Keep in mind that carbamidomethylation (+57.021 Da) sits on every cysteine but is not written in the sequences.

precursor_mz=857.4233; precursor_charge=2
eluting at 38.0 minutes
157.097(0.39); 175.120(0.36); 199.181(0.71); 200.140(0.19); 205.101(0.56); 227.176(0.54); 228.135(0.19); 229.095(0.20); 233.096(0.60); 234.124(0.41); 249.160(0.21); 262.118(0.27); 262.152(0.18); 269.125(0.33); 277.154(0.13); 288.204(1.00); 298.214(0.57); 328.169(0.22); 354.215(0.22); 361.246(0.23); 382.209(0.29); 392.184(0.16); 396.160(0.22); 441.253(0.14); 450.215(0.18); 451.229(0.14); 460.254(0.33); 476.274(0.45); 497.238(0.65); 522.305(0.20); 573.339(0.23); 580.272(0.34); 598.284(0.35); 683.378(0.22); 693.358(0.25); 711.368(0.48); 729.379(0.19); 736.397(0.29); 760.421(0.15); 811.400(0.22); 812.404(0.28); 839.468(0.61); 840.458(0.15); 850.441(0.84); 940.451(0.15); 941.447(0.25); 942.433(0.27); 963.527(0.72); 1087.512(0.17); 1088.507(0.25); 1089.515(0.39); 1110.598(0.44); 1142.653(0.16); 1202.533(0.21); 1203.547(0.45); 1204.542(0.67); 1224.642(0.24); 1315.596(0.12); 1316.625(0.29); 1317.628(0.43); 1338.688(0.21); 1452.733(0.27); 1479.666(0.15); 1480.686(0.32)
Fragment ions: y1 +R 175.120, y2 +I 288.204, y4 +GD 460.254, y5 +I 573.339, y6 +Y 736.397, y7 +N 850.441, y8 +I 963.527, y9 +F 1110.598, y10 +N 1224.642, y11 +N 1338.688, y12 +N 1452.733, b2 +NF 262.118, a2 234.124
Proposed sequence: NFNNNFINYIGDIR
Assignment confidence: high
Modified residues: none | Chemical formula: C77H112N22O23 | Precursor error: +2.9 ppm | Bond coverage: 11 of 13 | Order taken from the database: N1-F2, G11-D12
Further peaks fit a co-eluting peptide: TMYLDFESSDIFSR/2 at m/z 855.89, with b2 233.096, y2 262.152, b3 396.160, y4 522.305, y7 811.400, y9 1087.512, y10 1202.533

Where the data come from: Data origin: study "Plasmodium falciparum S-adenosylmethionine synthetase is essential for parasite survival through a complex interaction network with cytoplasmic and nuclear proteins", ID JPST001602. Experimental condition: organism: Plasmodium falciparum; strain: NF54; extract: streptavidin pull-down of biotinylated proteins; method: nanoLC-MS/MS Orbitrap Exploris 480 DDA positive mode. For digestion, trypsin was used. Ions fragmented via HCD.